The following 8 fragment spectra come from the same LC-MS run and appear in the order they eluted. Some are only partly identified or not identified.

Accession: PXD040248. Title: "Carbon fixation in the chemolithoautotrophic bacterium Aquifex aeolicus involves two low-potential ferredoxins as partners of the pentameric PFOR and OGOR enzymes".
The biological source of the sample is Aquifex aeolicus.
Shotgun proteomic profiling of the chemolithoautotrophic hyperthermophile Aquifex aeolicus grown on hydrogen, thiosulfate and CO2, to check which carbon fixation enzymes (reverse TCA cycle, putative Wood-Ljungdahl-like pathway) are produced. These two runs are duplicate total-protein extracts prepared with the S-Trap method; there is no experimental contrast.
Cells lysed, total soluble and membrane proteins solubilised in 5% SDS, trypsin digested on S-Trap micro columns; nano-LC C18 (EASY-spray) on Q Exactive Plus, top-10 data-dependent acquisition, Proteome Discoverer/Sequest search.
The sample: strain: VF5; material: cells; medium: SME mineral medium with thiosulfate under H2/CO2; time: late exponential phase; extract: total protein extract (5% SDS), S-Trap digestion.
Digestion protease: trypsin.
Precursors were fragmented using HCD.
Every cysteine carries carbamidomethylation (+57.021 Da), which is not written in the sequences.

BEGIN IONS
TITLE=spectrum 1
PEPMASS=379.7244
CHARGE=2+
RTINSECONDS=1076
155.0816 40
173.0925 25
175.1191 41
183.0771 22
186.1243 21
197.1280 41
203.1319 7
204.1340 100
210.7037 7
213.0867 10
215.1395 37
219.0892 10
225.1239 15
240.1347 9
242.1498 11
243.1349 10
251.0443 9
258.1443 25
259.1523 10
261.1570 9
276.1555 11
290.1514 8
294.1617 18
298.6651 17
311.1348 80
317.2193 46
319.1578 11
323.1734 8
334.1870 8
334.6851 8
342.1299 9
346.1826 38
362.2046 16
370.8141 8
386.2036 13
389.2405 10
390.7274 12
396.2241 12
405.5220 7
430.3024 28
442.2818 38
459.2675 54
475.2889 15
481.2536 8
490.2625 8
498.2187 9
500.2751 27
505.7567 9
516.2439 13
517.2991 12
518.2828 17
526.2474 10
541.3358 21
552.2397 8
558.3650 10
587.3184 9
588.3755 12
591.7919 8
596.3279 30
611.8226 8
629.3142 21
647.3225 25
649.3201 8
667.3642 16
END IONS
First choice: EAQIIGK
Reliability: 85%
Calculated mass: 757.4334 Da
Intensity explained: 29%
Species: Aquifex aeolicus
Fragment matches: 204.1340 [y(2)+], 311.1348 [b(3)-H2O+], 317.2193 [y(3)+], 430.3024 [y(4)+], 173.0925 [a(2)+], 183.0771 [b(2)-H2O+], 186.1243 [y(2)-H2O+], 541.3358 [y(5)-NH3+], 558.3650 [y(5)+]

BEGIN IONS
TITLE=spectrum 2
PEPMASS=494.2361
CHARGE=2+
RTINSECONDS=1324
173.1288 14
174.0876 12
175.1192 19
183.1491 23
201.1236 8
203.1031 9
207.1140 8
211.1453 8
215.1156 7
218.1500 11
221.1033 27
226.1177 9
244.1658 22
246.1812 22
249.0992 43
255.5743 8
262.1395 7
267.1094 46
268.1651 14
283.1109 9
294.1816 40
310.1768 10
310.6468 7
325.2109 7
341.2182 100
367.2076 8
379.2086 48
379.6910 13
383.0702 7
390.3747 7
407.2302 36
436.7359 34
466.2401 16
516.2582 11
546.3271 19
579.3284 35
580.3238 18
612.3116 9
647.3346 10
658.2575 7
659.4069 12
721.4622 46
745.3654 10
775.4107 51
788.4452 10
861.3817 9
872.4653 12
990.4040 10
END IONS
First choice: no reliable match

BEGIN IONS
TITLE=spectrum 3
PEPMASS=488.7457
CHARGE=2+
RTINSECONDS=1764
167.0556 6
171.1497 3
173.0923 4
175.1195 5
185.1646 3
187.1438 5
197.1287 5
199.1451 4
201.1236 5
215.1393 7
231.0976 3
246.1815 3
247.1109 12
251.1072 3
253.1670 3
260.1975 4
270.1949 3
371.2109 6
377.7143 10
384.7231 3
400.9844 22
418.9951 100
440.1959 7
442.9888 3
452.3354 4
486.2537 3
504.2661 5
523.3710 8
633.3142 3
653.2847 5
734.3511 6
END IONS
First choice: ELTEEEVK
Reliability: 90%
Calculated mass: 975.4761 Da
Intensity explained: 11%
Species: Aquifex aeolicus
Fragment matches: 215.1393 [a(2)+], 734.3511 [y(6)+], 504.2661 [y(4)+], 633.3142 [y(5)+], 246.1815 [y(2)+], 486.2537 [y(4)-H2O+]

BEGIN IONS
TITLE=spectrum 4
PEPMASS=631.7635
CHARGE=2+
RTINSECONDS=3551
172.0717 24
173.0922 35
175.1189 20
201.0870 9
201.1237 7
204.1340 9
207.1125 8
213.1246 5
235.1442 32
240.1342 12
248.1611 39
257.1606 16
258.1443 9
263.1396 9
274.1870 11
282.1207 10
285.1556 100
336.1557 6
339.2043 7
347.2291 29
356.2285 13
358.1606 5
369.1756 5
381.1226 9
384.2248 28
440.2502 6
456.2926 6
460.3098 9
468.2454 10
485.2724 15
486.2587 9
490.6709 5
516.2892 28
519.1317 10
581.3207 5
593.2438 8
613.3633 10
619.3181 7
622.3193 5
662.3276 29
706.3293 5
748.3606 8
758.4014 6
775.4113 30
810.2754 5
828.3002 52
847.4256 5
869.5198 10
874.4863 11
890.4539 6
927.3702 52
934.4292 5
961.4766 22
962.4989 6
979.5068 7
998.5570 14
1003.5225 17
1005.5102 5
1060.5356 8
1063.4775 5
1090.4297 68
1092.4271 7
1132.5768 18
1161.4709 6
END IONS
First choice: no reliable match
Some peaks fit a peptide that may have been co-isolated: KEEVIGMAEVR, 2+, precursor 630.83. Ions: 175.1189 [y(1)+], 258.1443 [b(2)+], 274.1870 [y(2)+], 486.2587 [b(4)+], 662.3276 [y(6)+], 775.4113 [y(7)+], 874.4863 [y(8)+], 1003.5225 [y(9)+]

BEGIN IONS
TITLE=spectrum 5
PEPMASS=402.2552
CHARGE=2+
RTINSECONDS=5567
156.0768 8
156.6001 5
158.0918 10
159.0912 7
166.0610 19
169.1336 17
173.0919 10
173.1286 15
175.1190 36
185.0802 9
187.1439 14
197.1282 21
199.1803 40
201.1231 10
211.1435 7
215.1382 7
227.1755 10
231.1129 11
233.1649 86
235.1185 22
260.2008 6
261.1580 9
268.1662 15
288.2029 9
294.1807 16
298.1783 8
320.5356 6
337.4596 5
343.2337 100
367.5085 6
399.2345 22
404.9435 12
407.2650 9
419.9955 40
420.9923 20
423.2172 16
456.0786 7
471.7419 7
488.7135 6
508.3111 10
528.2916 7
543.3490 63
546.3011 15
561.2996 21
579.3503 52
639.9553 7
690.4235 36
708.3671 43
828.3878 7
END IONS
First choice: not identified

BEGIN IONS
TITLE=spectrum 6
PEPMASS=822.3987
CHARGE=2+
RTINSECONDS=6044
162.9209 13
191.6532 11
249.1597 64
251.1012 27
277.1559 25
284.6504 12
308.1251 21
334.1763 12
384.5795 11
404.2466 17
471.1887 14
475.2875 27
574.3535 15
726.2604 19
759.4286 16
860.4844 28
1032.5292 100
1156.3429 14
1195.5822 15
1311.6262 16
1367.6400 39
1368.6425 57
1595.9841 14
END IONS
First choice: no confident match

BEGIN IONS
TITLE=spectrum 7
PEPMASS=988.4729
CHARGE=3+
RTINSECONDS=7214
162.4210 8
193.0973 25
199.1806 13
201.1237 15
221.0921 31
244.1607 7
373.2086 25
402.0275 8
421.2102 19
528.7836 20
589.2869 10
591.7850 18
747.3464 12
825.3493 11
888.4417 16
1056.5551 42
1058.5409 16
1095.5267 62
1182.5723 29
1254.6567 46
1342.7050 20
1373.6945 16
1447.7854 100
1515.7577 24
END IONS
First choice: not identified

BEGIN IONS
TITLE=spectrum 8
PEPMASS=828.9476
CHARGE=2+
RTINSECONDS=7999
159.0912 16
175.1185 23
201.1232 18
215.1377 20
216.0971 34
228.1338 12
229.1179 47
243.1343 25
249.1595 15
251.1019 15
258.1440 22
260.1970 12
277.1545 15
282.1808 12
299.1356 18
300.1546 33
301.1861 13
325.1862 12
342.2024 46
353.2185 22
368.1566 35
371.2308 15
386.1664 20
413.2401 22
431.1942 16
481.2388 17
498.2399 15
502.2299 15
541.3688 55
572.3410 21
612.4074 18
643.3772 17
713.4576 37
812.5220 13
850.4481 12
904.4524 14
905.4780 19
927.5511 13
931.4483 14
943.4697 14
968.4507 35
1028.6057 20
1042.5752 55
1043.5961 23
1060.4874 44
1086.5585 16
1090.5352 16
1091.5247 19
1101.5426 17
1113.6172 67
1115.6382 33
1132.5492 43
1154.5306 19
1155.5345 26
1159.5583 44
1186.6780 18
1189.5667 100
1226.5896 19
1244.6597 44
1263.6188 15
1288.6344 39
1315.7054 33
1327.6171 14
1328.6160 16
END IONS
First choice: not identified